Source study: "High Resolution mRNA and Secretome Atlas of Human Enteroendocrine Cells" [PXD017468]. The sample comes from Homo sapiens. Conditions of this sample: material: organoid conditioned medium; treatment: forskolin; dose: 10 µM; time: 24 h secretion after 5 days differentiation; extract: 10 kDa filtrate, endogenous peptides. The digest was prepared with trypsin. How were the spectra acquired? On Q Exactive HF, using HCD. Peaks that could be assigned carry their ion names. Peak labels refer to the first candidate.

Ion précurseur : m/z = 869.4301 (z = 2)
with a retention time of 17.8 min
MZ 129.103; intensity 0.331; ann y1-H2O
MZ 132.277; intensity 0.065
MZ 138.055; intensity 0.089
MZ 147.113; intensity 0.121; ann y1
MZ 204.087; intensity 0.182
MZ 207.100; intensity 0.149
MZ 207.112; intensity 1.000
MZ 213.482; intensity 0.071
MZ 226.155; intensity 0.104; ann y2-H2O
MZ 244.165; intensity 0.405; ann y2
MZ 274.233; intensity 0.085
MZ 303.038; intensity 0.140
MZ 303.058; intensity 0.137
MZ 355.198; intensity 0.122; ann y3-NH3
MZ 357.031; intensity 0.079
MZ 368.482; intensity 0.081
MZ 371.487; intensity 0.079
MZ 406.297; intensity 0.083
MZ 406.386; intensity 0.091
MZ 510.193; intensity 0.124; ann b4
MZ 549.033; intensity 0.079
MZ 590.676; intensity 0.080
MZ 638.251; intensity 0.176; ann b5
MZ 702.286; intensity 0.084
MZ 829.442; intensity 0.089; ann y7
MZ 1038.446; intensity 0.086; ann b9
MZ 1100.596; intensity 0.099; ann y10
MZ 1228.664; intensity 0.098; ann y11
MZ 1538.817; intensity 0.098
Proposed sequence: DQEHQSALEEAKQPK (very likely, 90%)
Calculated mass: 1736.8329 Da; Backbone bonds with an ion: 6 of 14; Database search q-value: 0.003; From protein: SPARC-related modular calcium-binding protein 2 (SMOC2, Q9H3U7); Residues: 217-231; Organism: Homo sapiens; Measured neutral mass: 1736.846 Da; Peptide ends: one end was not made by the enzyme